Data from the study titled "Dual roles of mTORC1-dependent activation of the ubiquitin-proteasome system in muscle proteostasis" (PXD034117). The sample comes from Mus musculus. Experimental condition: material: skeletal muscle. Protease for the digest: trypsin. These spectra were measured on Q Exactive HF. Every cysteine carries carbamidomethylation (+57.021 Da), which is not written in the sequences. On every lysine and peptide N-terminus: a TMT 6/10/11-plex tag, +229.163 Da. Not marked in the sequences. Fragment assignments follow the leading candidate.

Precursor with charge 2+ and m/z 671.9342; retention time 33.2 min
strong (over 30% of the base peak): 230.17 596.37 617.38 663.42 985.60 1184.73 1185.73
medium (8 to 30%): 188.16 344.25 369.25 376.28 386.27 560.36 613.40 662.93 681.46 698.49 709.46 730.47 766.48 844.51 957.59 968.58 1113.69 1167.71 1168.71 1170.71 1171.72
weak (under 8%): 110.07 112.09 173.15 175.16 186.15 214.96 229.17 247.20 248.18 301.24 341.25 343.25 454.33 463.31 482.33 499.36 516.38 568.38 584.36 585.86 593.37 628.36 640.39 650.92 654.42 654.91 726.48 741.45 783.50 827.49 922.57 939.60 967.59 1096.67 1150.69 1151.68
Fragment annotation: 376.28 [y1] | 463.31 [y2] | 560.36 [y3] | 617.38 [y4] | 730.47 [y5] | 844.51 [y6] | 957.59 [y7] | 386.27 [b1] | 499.36 [b2] | 613.40 [b3] | 726.48 [b4] | 783.50 [b5] | 967.59 [b7] | 827.49 [y6-NH3] | 482.33 [b2-NH3] | 596.37 [b3-NH3] | 709.46 [b4-NH3] | 766.48 [b5-NH3] | 698.49 [a4] | 939.60 [a7] | 662.93 [prec-H2O(2+)] | 663.42 [prec-NH3(2+)] | 112.09 [imm(R-NH3)] | 230.17 [whole tag]
Rank 1: RLNIGPSK [secure, 99%]
Modified residues: only the fixed ones
Formula: C54[13C]8H109N15[15N]2O15
Calculated monoisotopic mass: 1341.8498 Da
Precursor error: +3.0 ppm
Backbone bonds with an ion: 7 of 7
Protein match: Collagen alpha-3(VI) chain (Col6a3, E9PWQ3)
Measured neutral mass: 1341.854 Da
Order not shown by the fragments: none